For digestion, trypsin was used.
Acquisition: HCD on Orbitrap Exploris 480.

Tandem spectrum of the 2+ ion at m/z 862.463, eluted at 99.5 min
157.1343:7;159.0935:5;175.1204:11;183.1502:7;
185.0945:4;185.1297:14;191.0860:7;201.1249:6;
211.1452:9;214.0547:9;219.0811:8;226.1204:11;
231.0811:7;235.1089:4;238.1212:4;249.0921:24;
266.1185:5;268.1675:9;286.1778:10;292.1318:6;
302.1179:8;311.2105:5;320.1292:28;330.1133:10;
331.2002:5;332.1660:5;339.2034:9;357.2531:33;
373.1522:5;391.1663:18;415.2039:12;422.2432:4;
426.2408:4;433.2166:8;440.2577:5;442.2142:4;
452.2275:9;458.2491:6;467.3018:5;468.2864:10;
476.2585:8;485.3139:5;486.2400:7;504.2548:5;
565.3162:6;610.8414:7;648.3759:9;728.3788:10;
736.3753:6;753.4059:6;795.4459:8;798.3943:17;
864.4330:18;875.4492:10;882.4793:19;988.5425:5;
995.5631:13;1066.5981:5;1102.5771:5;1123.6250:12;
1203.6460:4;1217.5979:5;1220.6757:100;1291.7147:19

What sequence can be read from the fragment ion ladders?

The neutral mass calculated from the precursor m/z 862.463 and charge 2+ is 1722.911 Da.

y ladder from the C-terminus, baseline water + proton = 19.018:
y(n) 357.2531: +338.2353 = unidentified residues
y(n) 485.3139: +128.0608 = Q
y(n) 648.3759: +163.0620 = Y
y(n) 795.4459: +147.0700 = F
y(n) 882.4793: +87.0334 = S
y(n) 995.5631: +113.0838 = L/I
y(n) 1066.5981: +71.0350 = A
y(n) 1123.6250: +57.0269 = G
y(n) 1220.6757: +97.0507 = P
y(n) 1291.7147: +71.0390 = A
Step from the last y ion to MH+: 432.20 = unidentified residues

b series | from N-terminus | start H+ (1.007):
b2 185.1297: +184.1224 = a gap (could be A + L/I, in either order)
b3 286.1778: +101.0481 = T
b4 433.2166: +147.0388 = M(+15.99)
b5 504.2548: +71.0382 = A

Sequence with mass gaps: [gap 184.1224]TM(+15.99)APGALSFYQ[gap 338.2353]. L is written for L/I.

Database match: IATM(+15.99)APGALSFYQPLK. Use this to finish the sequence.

184.1224: IA, 184.121 by calculation
338.2353: PLK, 338.232 by calculation
Peptide mass: 1722.901 Da (calculated).

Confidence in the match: confident, 99%
Annotation: 157.1343 = a(2), 183.1502 = internal-PL-28, 185.1297 = b(2), 191.0860 = internal-M(+15.99)A-28, 201.1249 = internal-LS, 211.1452 = internal-PL, 219.0811 = internal-M(+15.99)A, 226.1204 = internal-QP, 231.0811 = internal-TM(+15.99)-18, 235.1089 = internal-SF, 249.0921 = internal-TM(+15.99), 268.1675 = b(3)-18, 286.1778 = b(3), 292.1318 = internal-YQ, 302.1179 = internal-ATM(+15.99)-18, 320.1292 = internal-ATM(+15.99), 339.2034 = internal-QPL, 357.2531 = y(3), 391.1663 = internal-ATM(+15.99)A, 415.2039 = b(4)-18, 426.2408 = internal-PGALS, 433.2166 = b(4), 467.3018 = y(4)-18, 468.2864 = y(4)-17, 476.2585 = a(5), 485.3139 = y(4), 486.2400 = b(5)-18, 504.2548 = b(5), 610.8414 = y(11)(2+), 648.3759 = y(5), 795.4459 = y(6), 882.4793 = y(7), 995.5631 = y(8), 1066.5981 = y(9), 1123.6250 = y(10), 1203.6460 = y(11)-17, 1220.6757 = y(11), 1291.7147 = y(12)